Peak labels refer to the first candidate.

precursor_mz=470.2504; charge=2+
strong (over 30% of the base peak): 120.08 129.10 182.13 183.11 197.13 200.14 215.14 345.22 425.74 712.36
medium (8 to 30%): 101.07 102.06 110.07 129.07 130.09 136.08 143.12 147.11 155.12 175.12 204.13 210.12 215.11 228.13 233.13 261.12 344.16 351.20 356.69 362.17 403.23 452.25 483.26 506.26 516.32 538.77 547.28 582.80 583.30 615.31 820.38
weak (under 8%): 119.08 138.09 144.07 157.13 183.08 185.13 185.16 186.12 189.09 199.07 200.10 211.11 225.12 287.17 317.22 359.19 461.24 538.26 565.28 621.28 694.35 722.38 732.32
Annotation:
  147.11 y(1) +K
  204.13 y(2) +G
  351.20 y(3) +F
  452.25 y(4) +T
  615.31 y(5) +Y
  712.36 y(6) +P
  356.69 y(6)²⁺
  228.13 b(2) +QV
  129.10 y(1)-H2O
  130.09 y(1)-NH3
  186.12 y(2)-H2O
  694.35 y(6)-H2O
  210.12 b(2)-H2O
  211.11 b(2)-NH3
  101.07 a(1)
  200.14 a(2)
  461.24 prec-H2O²⁺
  344.16 internal-PYT-H2O
  362.17 internal-PYT
  120.08 imm(F)
  136.08 imm(Y)
Peptide: QVPYTFGK
Posterior probability: 0.99
Mods: none
Chemical formula: C45H66N10O12
Calculated mass: 938.4862 Da
Explained intensity: 39%
Backbone bonds with an ion: 6 of 7
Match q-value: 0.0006
Protein's organism: Phaeodactylum tricornutum
Observed mass: 938.486 Da
Order not shown by the fragments: Q1-V2

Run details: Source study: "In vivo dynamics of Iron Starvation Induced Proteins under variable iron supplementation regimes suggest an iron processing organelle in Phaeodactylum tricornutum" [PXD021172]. The sample was sourced from Phaeodactylum tricornutum. Sample conditions: material: cells. Protease used: trypsin. Instrument used: Q Exactive Plus.